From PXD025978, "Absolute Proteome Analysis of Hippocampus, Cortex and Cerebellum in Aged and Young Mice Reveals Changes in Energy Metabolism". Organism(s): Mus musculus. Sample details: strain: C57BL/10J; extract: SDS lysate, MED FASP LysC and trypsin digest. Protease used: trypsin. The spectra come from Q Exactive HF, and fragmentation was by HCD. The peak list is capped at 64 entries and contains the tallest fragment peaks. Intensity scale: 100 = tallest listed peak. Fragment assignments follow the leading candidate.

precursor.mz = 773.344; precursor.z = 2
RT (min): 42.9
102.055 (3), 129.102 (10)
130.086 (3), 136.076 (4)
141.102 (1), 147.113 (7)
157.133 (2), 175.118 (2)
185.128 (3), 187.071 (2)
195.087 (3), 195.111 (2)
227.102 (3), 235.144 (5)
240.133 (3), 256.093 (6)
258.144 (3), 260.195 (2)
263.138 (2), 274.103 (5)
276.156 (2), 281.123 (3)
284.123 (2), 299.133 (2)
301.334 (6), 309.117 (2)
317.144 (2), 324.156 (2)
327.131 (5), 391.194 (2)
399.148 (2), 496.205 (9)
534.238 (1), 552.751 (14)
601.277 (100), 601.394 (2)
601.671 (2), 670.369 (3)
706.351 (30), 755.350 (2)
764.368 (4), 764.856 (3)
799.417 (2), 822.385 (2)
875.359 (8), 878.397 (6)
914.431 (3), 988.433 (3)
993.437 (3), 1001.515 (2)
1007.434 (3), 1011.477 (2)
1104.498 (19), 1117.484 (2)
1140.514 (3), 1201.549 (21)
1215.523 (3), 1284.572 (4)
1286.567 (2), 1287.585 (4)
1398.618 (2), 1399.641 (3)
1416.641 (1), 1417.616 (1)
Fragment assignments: 102.055 -> a1; 175.118 -> y1; 187.071 -> b2; 195.111 -> internal PP; 227.102 -> internal PE; 256.093 -> b3-H2O; 274.103 -> b3; 284.123 -> internal PEG; 324.156 -> internal PPE; 327.131 -> b4-H2O; 391.194 -> y3; 399.148 -> internal PEGD; 496.205 -> internal PPEGD; 552.751 -> y10^2+; 601.277 -> y11^2+; 706.351 -> y6; 878.397 -> y8; 1007.434 -> y9; 1104.498 -> y10; 1201.549 -> y11; 1398.618 -> y14-H2O; 1416.641 -> y14
Plausible peptides:
  EGSAPPEGDPAFSER (prob. 99%)
Formula: C65H96N18O26
Theoretical neutral mass: 1544.6743 Da
Matched intensity: 65%
Cleavages seen: 10 of 14
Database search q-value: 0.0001
Species: Mus musculus
Measured neutral mass: 1544.673 Da